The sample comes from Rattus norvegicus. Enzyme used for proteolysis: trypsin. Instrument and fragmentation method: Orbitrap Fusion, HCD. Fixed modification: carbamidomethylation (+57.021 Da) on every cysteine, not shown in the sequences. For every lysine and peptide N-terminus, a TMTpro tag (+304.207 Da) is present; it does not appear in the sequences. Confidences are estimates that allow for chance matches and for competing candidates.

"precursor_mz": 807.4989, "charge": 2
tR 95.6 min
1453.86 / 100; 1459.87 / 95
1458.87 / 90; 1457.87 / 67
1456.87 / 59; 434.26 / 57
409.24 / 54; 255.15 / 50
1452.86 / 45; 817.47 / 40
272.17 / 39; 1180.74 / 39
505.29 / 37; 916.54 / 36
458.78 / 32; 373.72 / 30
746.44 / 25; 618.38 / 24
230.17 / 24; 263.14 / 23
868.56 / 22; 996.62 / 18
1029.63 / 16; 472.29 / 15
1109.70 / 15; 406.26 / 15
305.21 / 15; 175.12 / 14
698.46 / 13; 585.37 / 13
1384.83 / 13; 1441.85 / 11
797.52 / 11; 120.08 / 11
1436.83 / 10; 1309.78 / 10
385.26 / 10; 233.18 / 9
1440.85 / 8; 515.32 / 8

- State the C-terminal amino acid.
  It is arginine (R).

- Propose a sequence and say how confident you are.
  EALQAVILSLPR
Estimated probability: 99%

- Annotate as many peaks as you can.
  b1 = 434.26; y2-NH3 = 255.15; b5 = 817.47; y2 = 272.17; y11 = 1180.74; b2 = 505.29; b6 = 916.54; b4 = 746.44; b3 = 618.38; y8 = 868.56; y9 = 996.62; b7 = 1029.63; y4 = 472.29; y10 = 1109.70; a1 = 406.26; intact tag = 305.21; y1 = 175.12; y6 = 698.46; y5 = 585.37; y7 = 797.52; y3 = 385.26

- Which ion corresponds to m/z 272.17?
  The signal at m/z 272.17 is annotated y2: the last 2 residues (PR), charge 1+.